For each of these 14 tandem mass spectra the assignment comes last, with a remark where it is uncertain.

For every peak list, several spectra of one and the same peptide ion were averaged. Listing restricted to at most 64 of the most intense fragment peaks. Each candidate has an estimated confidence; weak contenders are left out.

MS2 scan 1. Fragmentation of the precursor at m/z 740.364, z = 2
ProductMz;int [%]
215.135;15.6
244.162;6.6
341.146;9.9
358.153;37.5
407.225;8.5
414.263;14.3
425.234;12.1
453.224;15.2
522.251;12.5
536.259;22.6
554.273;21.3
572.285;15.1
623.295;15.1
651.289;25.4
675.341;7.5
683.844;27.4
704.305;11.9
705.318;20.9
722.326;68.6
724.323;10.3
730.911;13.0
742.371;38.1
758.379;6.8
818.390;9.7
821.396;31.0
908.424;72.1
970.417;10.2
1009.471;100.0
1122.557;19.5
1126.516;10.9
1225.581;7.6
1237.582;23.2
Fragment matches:
ion	m/z
a2	215.135
y2	244.162
b3	358.153
y3	407.225
b4-H2O	453.224
y4	522.251
b5-H2O	554.273
b5	572.285
y5	651.289
y6-H2O	704.305
y6	722.326
b7	758.379
y7	821.396
y8	908.424
y9	1009.471
y10	1122.557
y11	1237.582
Best candidate: ELDLTSVAEDYPK
Conf.: 99%
Theoretical neutral mass: 1478.7141 Da
Cleavages seen: 10 of 12
Residues the ladder does not order: E1-L2, P12-K13

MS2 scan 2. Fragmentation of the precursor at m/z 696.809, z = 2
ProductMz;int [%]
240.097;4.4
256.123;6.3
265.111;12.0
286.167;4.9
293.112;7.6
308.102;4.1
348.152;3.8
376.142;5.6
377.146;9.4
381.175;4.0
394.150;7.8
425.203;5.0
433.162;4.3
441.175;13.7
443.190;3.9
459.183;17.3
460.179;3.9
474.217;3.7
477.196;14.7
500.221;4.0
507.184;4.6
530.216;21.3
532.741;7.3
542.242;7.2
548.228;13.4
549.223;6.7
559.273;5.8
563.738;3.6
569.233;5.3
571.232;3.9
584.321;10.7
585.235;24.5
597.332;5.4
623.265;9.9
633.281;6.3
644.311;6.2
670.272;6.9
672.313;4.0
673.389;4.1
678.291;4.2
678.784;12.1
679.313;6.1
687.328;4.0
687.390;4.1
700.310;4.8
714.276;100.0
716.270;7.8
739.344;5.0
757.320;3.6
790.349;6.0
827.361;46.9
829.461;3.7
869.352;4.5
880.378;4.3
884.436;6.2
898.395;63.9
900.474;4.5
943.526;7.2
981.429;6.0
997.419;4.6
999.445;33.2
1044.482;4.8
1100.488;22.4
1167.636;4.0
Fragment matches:
ion	m/z
a2	265.111
internal-TAI	286.167
b2	293.112
b3-H2O	376.142
b3	394.150
y3	425.203
y7-NH3 2+	441.175
b4-H2O	477.196
y8 2+	500.221
y9-NH3 2+	542.242
b5-H2O	548.228
b5-H2O isotope	549.223
y4	585.235
y10-H2O 2+	623.265
b6	679.313
y5	714.276
b7-H2O	790.349
y6	827.361
y7-H2O	880.378
y7	898.395
y8-H2O	981.429
y8	999.445
y9	1100.488
Best candidate: EYTTAIEC(+57.02)YSR
Conf.: 99%
Theoretical neutral mass: 1391.6027 Da
Cleavages seen: 7 of 10
Residues the ladder does not order: E1-Y2, Y9-R11

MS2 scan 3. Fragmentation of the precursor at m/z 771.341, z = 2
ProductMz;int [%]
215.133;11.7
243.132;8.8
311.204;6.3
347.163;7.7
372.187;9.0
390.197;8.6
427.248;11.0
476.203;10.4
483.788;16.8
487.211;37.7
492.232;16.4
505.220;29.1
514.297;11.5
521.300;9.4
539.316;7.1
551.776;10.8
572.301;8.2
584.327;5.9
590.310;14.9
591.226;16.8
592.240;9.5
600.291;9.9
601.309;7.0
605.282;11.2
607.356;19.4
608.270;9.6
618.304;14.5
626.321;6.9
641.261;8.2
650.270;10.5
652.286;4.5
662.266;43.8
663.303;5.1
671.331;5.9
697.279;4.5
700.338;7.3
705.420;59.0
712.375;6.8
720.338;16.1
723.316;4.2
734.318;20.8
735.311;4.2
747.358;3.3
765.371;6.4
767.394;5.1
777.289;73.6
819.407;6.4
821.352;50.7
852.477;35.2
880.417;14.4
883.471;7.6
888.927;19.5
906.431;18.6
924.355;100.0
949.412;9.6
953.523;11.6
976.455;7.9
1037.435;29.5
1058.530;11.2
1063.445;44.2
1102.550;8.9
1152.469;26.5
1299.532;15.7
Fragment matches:
ion	m/z
a2	215.133
b2	243.132
y3	347.163
b3-H2O	372.187
b3	390.197
y4	476.203
b4-H2O	487.211
b4	505.220
a5	590.310
y5	591.226
b5-H2O	600.291
b5	618.304
y11-H2O 2+	641.261
y11 2+	650.270
y6	662.266
b6-H2O	747.358
b6	765.371
y7	777.289
y8	924.355
y9	1037.435
y10	1152.469
y11	1299.532
Best candidate: EIFDLFDADEDGR
Conf.: 99%
Theoretical neutral mass: 1540.6682 Da
Cleavages seen: 9 of 12
Residues the ladder does not order: E1-I2, D11-R13

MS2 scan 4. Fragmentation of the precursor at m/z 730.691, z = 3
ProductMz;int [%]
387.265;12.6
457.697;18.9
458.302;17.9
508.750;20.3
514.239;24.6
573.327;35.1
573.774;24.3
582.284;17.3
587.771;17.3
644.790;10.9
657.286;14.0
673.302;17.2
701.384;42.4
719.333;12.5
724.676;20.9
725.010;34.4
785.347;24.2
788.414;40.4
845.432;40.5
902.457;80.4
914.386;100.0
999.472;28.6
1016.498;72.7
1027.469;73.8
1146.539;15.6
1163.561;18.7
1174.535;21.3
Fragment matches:
ion	m/z
y3	387.265
b8 2+	457.697
y4	458.302
y10 2+	508.750
b9 2+	514.239
y5	573.327
y11-NH3 2+	573.774
y11 2+	582.284
b10 2+	587.771
b11 2+	644.790
b6	657.286
b12 2+	673.302
y6	701.384
p-H2O 3+	724.676
p-NH3 3+	725.010
b7	785.347
y7	788.414
y8	845.432
y9	902.457
b8	914.386
y10-NH3	999.472
y10	1016.498
b9	1027.469
y11-NH3	1146.539
y11	1163.561
b10	1174.535
Best candidate: GLFHSDQELFNGGSQDALVR
Conf.: 99%
Theoretical neutral mass: 2189.0501 Da
Cleavages seen: 12 of 19
Residues the ladder does not order: G1-D6, L18-R20

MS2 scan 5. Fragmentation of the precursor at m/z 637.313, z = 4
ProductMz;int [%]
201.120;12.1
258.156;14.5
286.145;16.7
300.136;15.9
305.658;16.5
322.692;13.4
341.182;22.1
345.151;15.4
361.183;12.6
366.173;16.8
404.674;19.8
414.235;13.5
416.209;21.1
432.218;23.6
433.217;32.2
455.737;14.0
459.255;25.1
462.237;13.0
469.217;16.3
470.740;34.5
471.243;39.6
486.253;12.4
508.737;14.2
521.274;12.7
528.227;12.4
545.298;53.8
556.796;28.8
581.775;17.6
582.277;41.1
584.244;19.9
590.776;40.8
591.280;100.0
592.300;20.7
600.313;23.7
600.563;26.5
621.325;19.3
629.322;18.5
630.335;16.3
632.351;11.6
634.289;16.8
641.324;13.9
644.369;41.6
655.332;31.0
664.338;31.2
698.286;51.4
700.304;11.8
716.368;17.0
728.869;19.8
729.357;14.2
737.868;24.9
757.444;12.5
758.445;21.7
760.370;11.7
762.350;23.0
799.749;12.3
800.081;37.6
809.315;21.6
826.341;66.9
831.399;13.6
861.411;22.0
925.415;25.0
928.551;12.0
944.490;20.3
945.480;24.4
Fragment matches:
ion	m/z
b3-H2O	345.151
y6-H2O 2+	404.674
b7 2+	416.209
y3	469.217
b9 2+	521.274
y8-NH3 2+	528.227
b10 2+	556.796
y4	584.244
b11 2+	592.300
y5-CH4SO	634.289
b13-H2O 2+	655.332
b13 2+	664.338
y5	698.286
b6-H2O	700.304
b14-H2O 2+	728.869
b14-NH3 2+	729.357
b14 2+	737.868
y6-CH4SO	762.350
y6-NH3	809.315
y6	826.341
b7	831.399
y7-CH4SO	861.411
y7	925.415
b8	944.490
Best candidate: FSQAFHLLPAAGSFFVQNDM(+15.99)FR
Conf.: 99%
Theoretical neutral mass: 2545.2213 Da
Cleavages seen: 12 of 21
Residues the ladder does not order: F1-L7, G12-S13, M20-R22

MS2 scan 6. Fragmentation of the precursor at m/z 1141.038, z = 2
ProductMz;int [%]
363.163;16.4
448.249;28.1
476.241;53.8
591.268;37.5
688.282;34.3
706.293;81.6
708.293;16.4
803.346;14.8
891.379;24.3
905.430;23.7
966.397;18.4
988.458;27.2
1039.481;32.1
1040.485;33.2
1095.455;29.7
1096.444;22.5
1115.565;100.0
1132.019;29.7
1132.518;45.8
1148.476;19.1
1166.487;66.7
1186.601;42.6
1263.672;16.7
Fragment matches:
ion	m/z
b4	363.163
a5	448.249
b5	476.241
b6	591.268
b7-H2O	688.282
b7	706.293
b8	803.346
y7	905.430
b9	966.397
y17 2+	988.458
b10	1095.455
b10 isotope	1096.444
y9	1115.565
p-H2O 2+	1132.019
p-NH3 2+	1132.518
b11-H2O	1148.476
b11	1166.487
y10	1186.601
Best candidate: GFTGIDDPYEAPLNC(+57.02)EIEIK
Conf.: 99%
Theoretical neutral mass: 2280.0620 Da
Cleavages seen: 10 of 19
Residues the ladder does not order: G1-T3, P12-L13, N14-K20

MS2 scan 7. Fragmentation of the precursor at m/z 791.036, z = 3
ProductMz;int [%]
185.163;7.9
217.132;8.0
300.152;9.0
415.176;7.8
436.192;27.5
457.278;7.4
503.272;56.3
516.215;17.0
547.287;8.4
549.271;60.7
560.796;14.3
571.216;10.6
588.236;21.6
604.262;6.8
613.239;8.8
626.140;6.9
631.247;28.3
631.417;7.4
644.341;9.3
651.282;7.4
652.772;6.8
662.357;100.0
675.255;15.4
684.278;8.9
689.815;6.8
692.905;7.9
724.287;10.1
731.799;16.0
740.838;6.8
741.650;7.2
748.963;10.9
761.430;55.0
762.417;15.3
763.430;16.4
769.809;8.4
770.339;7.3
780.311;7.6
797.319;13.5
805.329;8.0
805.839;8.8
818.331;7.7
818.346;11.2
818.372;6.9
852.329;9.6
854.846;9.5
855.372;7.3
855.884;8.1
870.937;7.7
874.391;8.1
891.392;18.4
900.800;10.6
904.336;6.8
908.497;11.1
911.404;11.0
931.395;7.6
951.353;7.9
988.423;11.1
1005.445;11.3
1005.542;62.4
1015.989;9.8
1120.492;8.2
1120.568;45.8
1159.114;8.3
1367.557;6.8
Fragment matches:
ion	m/z
b3	300.152
b4	415.176
y3	436.192
internal-PFVI	457.278
y8 2+	503.272
b5	516.215
y4	549.271
y9 2+	560.796
b6-H2O	613.239
b6	631.247
y5-H2O	644.341
y5	662.357
y12 2+	740.838
y6	761.430
y14 2+	870.937
b8	891.392
y7	908.497
b9-NH3	988.423
b9	1005.445
y8	1005.542
b10	1120.492
y9	1120.568
Best candidate: GLEDTDFLNN(+0.98)MDPFVILTC(+57.02)R
Conf.: 75%
Close rivals: GLEDTDFLN(+0.98)NMDPFVILTC(+57.02)R - 25%

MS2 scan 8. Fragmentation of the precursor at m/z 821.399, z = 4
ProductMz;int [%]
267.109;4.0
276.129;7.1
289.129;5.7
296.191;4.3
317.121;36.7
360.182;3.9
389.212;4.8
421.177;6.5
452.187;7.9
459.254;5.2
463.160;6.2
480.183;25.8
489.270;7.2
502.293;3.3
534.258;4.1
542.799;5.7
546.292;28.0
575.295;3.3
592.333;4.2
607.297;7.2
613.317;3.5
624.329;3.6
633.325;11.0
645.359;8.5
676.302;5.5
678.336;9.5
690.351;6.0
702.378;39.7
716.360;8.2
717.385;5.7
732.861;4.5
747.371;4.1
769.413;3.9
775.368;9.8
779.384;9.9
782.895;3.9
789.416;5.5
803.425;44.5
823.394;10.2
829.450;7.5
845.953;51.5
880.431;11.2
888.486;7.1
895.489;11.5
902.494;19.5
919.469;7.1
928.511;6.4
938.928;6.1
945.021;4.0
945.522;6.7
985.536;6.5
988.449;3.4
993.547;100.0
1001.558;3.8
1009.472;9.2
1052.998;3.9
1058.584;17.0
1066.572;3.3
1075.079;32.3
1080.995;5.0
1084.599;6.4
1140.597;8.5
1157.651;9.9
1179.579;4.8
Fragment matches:
ion	m/z
b2	276.129
b3	389.212
b4	502.293
y5	607.297
y6	678.336
y7	779.384
y8	880.431
b17 2+	938.928
b18 2+	988.449
y9	1009.472
b20 2+	1080.995
y11	1179.579
Best candidate: FQIIGC(+57.02)YAQTELGHGSNVQGLETTATFDPK
Conf.: 90%
Theoretical neutral mass: 3281.5663 Da
Cleavages seen: 12 of 29
Residues the ladder does not order: F1-Q2, G5-N17, T26-K30

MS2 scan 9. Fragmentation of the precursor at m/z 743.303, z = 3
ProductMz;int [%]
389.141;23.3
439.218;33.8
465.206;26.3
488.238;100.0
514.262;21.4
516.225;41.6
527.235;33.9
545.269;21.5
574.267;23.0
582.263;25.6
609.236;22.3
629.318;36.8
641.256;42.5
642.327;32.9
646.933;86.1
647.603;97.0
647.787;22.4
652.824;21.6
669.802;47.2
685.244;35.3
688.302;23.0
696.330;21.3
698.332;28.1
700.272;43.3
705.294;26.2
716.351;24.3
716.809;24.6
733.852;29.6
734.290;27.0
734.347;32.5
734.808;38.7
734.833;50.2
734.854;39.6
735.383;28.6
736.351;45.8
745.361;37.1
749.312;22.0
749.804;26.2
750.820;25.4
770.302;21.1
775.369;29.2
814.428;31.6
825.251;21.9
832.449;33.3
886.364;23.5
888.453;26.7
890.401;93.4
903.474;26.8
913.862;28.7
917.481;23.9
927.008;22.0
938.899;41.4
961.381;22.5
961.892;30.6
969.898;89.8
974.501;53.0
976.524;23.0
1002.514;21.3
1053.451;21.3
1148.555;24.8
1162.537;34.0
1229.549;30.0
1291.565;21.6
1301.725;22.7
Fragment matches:
ion	m/z
y8 2+	527.235
y4	574.267
y17 3+	646.933
y5	688.302
y13 2+	749.312
y13 2+ isotope	749.804
b17-NH3 2+	961.381
b17-NH3 2+ isotope	961.892
b17 2+	969.898
y8	1053.451
Best candidate: EC(+57.02)PNTEC(+57.02)GAGVFM(+15.99)ANHFDR
Conf.: 90%
Theoretical neutral mass: 2226.8881 Da
Cleavages seen: 6 of 18
Protein match: Ubiquitin-ribosomal protein eS31 fusion protein (UBF9, P27923)
Residues the ladder does not order: E1-C2, P3-E6, C7-V11, F12-A14, H16-F17, D18-R19

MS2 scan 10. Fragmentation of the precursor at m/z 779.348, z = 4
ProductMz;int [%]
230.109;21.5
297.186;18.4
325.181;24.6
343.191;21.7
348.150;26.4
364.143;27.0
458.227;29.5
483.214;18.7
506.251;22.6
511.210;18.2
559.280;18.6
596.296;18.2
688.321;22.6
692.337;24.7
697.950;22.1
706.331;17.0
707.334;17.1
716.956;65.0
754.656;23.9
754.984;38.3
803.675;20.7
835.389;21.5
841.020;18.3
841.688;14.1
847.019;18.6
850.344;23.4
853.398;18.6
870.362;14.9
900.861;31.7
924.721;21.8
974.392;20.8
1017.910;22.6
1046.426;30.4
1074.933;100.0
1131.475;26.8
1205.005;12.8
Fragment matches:
ion	m/z
b3	230.109
b4-H2O	325.181
b4	343.191
internal-AEF	348.150
internal-YAE	364.143
y4	458.227
b5	506.251
internal-YAEF	511.210
b6-H2O	559.280
b7-H2O	688.321
y6	692.337
y18 3+	697.950
b7	706.331
y19 3+	716.956
y20 3+	754.656
y20 3+ isotope	754.984
y21 3+	803.675
b8-H2O	835.389
y14 2+	850.344
b8	853.398
y23 3+	870.362
y15 2+	900.861
y24 3+	924.721
y16 2+	974.392
y17 2+	1017.910
y18 2+	1046.426
y19 2+	1074.933
y20 2+	1131.475
y21 2+	1205.005
Best candidate: GATIYAEFLGGSFTC(+57.02)DAYHMTEPHPEGR
Conf.: 90%
Theoretical neutral mass: 3113.3648 Da
Cleavages seen: 13 of 27
Residues the ladder does not order: G1-T3, A6-E7, C15-E22, P23-H24, P25-R28

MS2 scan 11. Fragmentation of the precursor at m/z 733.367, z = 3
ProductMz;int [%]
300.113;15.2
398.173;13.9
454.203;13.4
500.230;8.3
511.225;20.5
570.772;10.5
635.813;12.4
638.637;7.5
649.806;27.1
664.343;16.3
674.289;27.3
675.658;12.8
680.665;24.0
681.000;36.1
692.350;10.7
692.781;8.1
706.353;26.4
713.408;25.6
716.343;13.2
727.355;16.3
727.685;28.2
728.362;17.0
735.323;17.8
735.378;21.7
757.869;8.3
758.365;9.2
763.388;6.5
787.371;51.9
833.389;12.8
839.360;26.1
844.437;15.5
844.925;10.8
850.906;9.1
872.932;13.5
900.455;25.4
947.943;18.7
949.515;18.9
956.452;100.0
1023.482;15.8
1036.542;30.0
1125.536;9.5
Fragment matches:
ion	m/z
internal-PNW	398.173
y3	454.203
y4	511.225
b11 2+	649.806
y5	674.289
y16 3+	680.665
y16 3+ isotope	681.000
b12 2+	706.353
p-H2O 3+	727.355
p-NH3 3+	727.685
y12 2+	757.869
y12 2+ isotope	758.365
y6	787.371
y13 2+	850.906
b15 2+	872.932
y7	900.455
y15-NH3 2+	947.943
y15 2+	956.452
Best candidate: GTKPNWVTYNHLIYGFC(+57.02)K
Conf.: 90%
Theoretical neutral mass: 2197.0779 Da
Cleavages seen: 9 of 17
Residues the ladder does not order: G1-T2, P4-N5, V7-H11, F16-K18

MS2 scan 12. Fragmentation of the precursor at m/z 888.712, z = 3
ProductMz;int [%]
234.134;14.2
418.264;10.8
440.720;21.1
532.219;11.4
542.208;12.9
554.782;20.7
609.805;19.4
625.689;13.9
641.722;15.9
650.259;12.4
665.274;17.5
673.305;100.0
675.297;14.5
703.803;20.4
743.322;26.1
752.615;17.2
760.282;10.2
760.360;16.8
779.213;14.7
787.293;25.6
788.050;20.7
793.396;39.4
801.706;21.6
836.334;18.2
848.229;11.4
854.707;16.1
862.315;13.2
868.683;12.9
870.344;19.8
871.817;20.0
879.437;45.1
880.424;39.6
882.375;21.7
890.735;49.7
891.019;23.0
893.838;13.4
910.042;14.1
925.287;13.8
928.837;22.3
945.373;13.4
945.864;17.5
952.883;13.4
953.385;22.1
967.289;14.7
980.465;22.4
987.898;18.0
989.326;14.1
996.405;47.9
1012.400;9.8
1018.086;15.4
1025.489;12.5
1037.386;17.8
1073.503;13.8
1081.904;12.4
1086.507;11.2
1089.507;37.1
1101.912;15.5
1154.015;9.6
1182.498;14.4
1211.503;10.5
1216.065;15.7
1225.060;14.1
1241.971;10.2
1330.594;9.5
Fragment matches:
ion	m/z
y2	234.134
y4	418.264
b7-H2O	542.208
y11 2+	554.782
b8	673.305
b9	760.360
y17-H2O 2+	870.344
y9	879.437
y18 2+	952.883
y18 2+ isotope	953.385
y10	980.465
y19-NH3 2+	987.898
y19 2+	996.405
b13	1211.503
Best candidate: GTSGGEAISFSGC(+57.02)DDDQTSADTSALSK
Conf.: 90%
Theoretical neutral mass: 2663.1141 Da
Cleavages seen: 8 of 26
Residues the ladder does not order: G1-I8, F10-C13, S19-S23, A24-L25, S26-K27

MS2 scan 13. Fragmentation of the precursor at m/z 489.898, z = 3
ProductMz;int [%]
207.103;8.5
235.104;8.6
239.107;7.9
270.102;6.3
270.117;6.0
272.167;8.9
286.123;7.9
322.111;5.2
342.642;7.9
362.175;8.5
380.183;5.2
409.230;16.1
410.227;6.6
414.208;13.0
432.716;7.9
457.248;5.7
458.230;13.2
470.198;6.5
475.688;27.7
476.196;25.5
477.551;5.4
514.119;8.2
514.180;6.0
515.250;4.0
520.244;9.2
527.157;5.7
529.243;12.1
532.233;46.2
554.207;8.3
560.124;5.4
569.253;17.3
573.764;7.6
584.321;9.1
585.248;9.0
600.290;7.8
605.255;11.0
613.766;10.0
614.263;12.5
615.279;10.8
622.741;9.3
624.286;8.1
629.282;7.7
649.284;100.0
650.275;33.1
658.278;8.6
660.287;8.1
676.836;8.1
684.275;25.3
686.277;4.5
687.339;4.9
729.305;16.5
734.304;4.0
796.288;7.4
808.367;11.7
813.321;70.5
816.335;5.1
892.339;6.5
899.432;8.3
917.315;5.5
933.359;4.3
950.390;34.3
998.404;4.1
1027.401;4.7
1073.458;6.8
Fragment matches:
ion	m/z
internal-AY	235.104
y2	272.167
y5 2+	342.642
internal-LHE-H2O	362.175
internal-LHE	380.183
y3	409.230
y3 isotope	410.227
internal-YLH	414.208
y7 2+	475.688
y7 2+ isotope	476.196
y8 2+	532.233
y4	569.253
y9-NH3 2+	605.255
y9 2+	613.766
y9 2+ isotope	614.263
y10 2+	649.284
y5	684.275
y6-NH3	796.288
y6	813.321
b8	899.432
y7-NH3	933.359
y7	950.390
Best candidate: GIAYLHEDC(+57.02)HPR
Conf.: 99%
Theoretical neutral mass: 1466.6725 Da
Cleavages seen: 9 of 11
Residues the ladder does not order: G1-I2, P11-R12

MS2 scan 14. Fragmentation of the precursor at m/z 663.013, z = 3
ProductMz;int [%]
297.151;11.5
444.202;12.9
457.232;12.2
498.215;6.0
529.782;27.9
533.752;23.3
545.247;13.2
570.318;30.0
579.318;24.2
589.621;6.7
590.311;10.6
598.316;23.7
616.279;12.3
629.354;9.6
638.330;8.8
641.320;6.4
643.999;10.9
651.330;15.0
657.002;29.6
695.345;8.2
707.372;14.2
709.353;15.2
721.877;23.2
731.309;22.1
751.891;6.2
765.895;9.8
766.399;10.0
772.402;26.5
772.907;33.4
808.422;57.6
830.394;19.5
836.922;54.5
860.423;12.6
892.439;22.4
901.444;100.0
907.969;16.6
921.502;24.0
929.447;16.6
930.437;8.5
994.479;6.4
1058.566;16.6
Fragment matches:
ion	m/z
b3-H2O	297.151
b4	444.202
y4	457.232
y9 2+	529.782
b10 2+	533.752
b5	545.247
y5	570.318
y10 2+	579.318
b6	616.279
y17 3+	643.999
p-H2O 3+	657.002
y6	707.372
b13 2+	709.353
y13 2+	721.877
b7	731.309
b14 2+	765.895
b14 2+ isotope	766.399
y14 2+	772.402
y14 2+ isotope	772.907
y7	808.422
b8	830.394
y15 2+	836.922
y16-H2O 2+	892.439
y16 2+	901.444
b17-NH3 2+	907.969
y8	921.502
b9	929.447
b9 isotope	930.437
y9	1058.566
Best candidate: GKEETADVVHLTHLTSLH
Conf.: 99%
Theoretical neutral mass: 1986.0171 Da
Cleavages seen: 14 of 17
Residues the ladder does not order: T15-H18

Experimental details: Organism(s): Zea mays. Precursors were fragmented using CID.